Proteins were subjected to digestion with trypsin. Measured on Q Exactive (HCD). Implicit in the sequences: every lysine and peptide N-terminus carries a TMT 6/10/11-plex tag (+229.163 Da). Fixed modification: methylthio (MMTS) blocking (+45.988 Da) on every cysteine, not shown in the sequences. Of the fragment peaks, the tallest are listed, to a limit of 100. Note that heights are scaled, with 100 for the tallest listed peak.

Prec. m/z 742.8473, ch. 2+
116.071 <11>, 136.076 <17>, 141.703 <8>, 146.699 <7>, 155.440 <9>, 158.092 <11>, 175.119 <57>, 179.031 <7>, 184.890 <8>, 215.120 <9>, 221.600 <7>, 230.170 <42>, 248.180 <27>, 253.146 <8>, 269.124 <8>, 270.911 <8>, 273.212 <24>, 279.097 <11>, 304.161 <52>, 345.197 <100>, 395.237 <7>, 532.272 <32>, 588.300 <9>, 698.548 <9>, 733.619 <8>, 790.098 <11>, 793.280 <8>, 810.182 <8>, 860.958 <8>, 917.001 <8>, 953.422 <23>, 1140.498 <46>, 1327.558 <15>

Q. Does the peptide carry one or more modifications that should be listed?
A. Yes, list deamidation on N1.

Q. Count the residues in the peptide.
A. It contains 10 residues.

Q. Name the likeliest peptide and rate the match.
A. N(deam)GWSYDVEER
Certainty: very high, 99%
Other candidates: -

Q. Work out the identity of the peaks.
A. immonium Y at 136.076; y1-NH3 at 158.092; y1 at 175.119; cleaved tag at 230.170; int YD at 279.097; y2 at 304.161; b1 at 345.197; y4 at 532.272; b3 at 588.300; b6 at 953.422; y9 at 1140.498